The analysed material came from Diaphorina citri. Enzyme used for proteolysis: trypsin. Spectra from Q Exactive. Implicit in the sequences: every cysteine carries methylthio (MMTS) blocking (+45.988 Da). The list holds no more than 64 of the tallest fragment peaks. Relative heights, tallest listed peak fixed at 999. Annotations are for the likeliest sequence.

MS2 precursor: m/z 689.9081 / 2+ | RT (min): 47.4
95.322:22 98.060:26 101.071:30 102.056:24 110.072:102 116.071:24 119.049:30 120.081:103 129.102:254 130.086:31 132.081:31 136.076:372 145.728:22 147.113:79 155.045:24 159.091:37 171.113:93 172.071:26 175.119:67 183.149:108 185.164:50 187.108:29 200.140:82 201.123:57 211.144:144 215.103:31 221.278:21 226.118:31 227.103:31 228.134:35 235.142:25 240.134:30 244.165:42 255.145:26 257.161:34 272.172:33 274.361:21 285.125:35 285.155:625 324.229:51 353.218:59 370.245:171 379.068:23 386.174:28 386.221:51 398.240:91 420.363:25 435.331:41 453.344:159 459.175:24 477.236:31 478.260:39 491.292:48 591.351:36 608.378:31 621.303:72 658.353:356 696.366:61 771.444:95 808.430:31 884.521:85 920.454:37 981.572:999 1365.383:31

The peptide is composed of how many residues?
13 amino acid residues.

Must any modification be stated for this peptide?
Negative.

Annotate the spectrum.
175.119 [y1 +R]; 272.172 [y2 +P]; 658.353 [y6]; 771.444 [y7 +I]; 386.221 [y7(2+)]; 884.521 [y8 +I]; 981.572 [y9 +P]; 491.292 [y9(2+)]; 171.113 [b2 +LG]; 285.155 [b3 +N]; 398.240 [b4 +L]; 608.378 [b6 +PI]; 255.145 [y2-NH3]; 591.351 [b6-NH3]; 257.161 [a3]; 370.245 [a4]; 172.071 [internal GN]; 183.149 [internal LP-CO]; 200.140 [internal NL-CO]; 211.144 [internal LP]; 228.134 [internal NL]; 324.229 [internal LPI]

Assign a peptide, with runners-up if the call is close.
LGNLPIIPTTSPR
Certainty: firm